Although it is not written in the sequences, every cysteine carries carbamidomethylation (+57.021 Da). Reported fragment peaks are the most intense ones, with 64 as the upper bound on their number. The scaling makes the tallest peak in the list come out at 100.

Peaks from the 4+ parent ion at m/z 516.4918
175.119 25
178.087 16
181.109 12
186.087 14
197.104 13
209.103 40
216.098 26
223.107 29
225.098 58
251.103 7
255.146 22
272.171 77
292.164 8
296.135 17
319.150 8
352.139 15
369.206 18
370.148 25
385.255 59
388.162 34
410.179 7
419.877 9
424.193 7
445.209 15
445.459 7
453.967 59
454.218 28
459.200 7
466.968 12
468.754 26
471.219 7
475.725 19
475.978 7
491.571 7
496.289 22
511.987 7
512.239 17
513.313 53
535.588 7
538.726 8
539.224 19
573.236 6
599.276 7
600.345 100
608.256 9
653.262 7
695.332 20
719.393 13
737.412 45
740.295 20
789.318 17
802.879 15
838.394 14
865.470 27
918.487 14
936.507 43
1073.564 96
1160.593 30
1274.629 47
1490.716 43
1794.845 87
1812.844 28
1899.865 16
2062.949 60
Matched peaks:
175.12	y1 +R
272.17	y2 +P
385.26	y3 +I
513.31	y4 +Q
600.35	y5 +S
737.41	y6 +H
369.21	y6 2+
865.47	y7 +Q
936.51	y8 +A
468.75	y8 2+
1073.56	y9 +H
1160.59	y10 +S
1274.63	y11 +N
695.33	y12 2+ +D
1490.72	y13 +T
802.88	y14 2+ +N
535.59	y14 3+
838.39	y15 2+ +A
1812.84	y16 +H
453.97	y16 4+
1899.87	y17 +S
475.73	y17 4+
251.10	b2 +YS
388.16	b3 +H
459.20	b4 +A
573.24	b5 +N
789.32	b7 +TD
255.15	y2-NH3
496.29	y4-NH3
292.16	y5-NH3 2+
719.39	y6-H2O
918.49	y8-H2O
1794.85	y16-H2O
370.15	b3-H2O
223.11	a2
511.99	prec-H2O 4+
512.24	prec-NH3 4+
2062.95	prec
181.11	int. HA-CO
186.09	int. AN
197.10	int. SH-CO
209.10	int. HA
216.10	int. NT
225.10	int. SH
296.14	int. SHA
410.18	int. SHAN
424.19	int. HANT
454.22	y16 4+ isotope
475.98	y17 4+ isotope
Suggested sequence: YSHANTDNSHAQHSQIPR (confidence 99%)
PTMs: none | Elemental formula: C85H127N31O30 | Calculated monoisotopic mass: 2061.9365 Da | Precursor error: +0.8 ppm | Explained intensity: 90% | Bonds covered: 17 of 17 | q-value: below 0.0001 | Observed mass: 2061.938 Da | Order taken from the database: none

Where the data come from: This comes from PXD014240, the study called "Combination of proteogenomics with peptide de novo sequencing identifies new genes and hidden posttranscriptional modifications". In terms of species, the sample is from Sordaria macrospora. The sample: strain: R19027 (wild type); genotype: wild type; genome: PRJNA391581; material: mycelium; time: 7 days; medium: BMM liquid medium; method: trypsin digestion, pH 8. The protease used was trypsin.